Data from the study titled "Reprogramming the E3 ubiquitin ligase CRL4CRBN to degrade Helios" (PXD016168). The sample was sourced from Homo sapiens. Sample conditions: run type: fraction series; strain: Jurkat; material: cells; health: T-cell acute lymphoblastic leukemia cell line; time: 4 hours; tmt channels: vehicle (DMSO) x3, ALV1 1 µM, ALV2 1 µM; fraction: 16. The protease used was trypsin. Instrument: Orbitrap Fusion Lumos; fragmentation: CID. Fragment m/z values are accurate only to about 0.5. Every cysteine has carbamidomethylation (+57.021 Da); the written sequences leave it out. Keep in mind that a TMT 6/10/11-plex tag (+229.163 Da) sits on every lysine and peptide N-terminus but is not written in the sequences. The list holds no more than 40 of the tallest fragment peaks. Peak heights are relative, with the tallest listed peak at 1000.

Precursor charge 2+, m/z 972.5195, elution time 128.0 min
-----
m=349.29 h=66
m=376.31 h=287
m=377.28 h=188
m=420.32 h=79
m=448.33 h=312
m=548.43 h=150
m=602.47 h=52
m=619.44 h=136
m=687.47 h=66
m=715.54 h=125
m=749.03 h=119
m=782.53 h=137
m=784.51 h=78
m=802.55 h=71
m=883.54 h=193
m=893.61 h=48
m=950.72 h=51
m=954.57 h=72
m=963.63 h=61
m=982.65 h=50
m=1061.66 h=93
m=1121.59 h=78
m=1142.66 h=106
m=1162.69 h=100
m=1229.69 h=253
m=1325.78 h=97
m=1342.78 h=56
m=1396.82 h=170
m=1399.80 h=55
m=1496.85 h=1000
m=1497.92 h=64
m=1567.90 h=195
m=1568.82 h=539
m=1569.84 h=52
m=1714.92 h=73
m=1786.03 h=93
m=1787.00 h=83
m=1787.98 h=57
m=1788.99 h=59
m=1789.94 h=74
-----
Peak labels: 1496.85 (y12) | 1568.82 (b13) | 448.33 (b2) | 376.31 (y1) | 1229.69 (y9) | 1567.90 (y13) | 883.54 (y6) | 377.28 (b1) | 1396.82 (b11) | 548.43 (y3) | 782.53 (y5) | 619.44 (y4) | 715.54 (b5) | 749.03 (y12^2) | 1142.66 (y8) | 1162.69 (b9) | 1325.78 (b10) | 1061.66 (b8) | 420.32 (a2) | 802.55 (b6) | 687.47 (a5) | 349.29 (a1) | 1497.92 (y12+i) | 963.63 (precursor-H2O^2) | 1342.78 (y10) | 1399.80 (y11) | 1569.84 (b13+i) | 982.65 (y7)
Ranking:
* FAPGLSCVTYAGDK, 0.99
Elemental formula: C82[13C]8H140N18[15N]2O25S; Precursor mass error: +0.8 ppm; Share of listed intensity explained: 85%; Bonds covered: 12 of 13; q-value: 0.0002